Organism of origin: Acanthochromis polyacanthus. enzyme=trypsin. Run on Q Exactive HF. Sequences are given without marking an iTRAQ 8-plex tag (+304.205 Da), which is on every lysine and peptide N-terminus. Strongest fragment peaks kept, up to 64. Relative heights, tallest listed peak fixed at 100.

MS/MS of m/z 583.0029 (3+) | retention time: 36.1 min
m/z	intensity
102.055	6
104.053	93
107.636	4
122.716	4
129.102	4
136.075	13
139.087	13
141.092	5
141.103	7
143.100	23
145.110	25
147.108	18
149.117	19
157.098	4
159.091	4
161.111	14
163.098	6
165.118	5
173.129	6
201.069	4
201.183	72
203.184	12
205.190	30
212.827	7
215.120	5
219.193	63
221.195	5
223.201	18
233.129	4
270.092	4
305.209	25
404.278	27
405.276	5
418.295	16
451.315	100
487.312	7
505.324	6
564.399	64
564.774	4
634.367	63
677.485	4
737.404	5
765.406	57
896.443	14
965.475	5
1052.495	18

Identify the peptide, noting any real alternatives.
1. VTEMMSSLLK (99%)

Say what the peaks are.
[(451.32, "y1"), (104.05, "imm(M)"), (564.40, "y2"), (634.37, "b3"), (765.41, "b4"), (404.28, "b1"), (305.21, "tag ion"), (1052.50, "b7-H2O"), (896.44, "b5"), (487.31, "b2-H2O"), (505.32, "b2"), (102.06, "imm(E)"), (965.48, "b6-H2O"), (677.49, "y3")]

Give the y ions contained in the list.
y1, y2 and y3.

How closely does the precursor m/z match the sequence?
We calculate m/z 583.0033, so the error is -0.7 ppm.

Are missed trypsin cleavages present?
No missed sites.

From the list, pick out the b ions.
b1, b2, b3, b4 and b5.